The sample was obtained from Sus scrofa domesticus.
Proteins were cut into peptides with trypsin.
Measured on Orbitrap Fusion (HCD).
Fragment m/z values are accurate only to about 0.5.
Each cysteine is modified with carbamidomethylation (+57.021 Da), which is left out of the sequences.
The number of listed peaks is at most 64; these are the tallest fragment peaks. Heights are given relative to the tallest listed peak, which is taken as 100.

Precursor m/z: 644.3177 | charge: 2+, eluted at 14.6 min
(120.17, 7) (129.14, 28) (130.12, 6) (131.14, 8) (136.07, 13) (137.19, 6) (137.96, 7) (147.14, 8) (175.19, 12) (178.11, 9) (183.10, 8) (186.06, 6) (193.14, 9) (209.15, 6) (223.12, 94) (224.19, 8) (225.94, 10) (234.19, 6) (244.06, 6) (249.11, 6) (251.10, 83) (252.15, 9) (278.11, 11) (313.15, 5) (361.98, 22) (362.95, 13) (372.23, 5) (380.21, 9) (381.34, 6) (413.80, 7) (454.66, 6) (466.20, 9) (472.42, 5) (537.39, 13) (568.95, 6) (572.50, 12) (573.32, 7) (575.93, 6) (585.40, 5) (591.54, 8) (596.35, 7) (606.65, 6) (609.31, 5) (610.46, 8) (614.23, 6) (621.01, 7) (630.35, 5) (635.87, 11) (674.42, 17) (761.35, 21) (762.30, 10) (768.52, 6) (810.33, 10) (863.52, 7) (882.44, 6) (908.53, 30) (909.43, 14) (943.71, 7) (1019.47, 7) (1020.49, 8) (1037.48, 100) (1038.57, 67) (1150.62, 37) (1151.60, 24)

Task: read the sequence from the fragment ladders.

The neutral mass is 1286.621 Da for the 2+ precursor at m/z 644.3177.

Take water plus a proton (19.018) as the start and read the y series from the C-terminus:
y1 175.19: +156.17 = R
y3 466.20: +291.01 = perhaps C(+57.02) + M, or K/Q + Y (order unknown)
y4 537.39: +71.19 = A
y5 674.42: +137.03 = H
y6 761.35: +86.93 = S
y7 908.53: +147.18 = F
y8 1037.48: +128.95 = E
y9 1150.62: +113.14 = L/I
Spacing between the final y ion and MH+: 137.01 = H

b series, reading in from the N-terminus, initial value a proton (1.007):
b2 251.10: +250.09 = perhaps H + L/I, or S + Y (order unknown)
b3 380.21: +129.11 = E
b5 614.23: +234.02 = perhaps A + Y, or F + S, or H + P, or M(+15.99) + S (order unknown)

These singly charged ions give only part of the sequence: HLEFSHA{291.01}R. Each L may be isoleucine.

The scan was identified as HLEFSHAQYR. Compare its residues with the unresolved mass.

- QY: calculated 291.122, observed 291.01
The whole peptide comes to 1286.616 Da, against 1286.621 measured.

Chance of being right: 99%
Ions assigned:
120.17: imm F
136.07: imm Y
175.19: y1
223.12: a2
251.10: b2
380.21: b3
466.20: y3
537.39: y4
575.93: y9²⁺
596.35: b5-H2O
614.23: b5
674.42: y5
761.35: y6
762.30: y6 isotope
908.53: y7
909.43: y7 isotope
1019.47: y8-H2O
1020.49: y8-NH3
1037.48: y8
1038.57: y8 isotope
1150.62: y9
1151.60: y9 isotope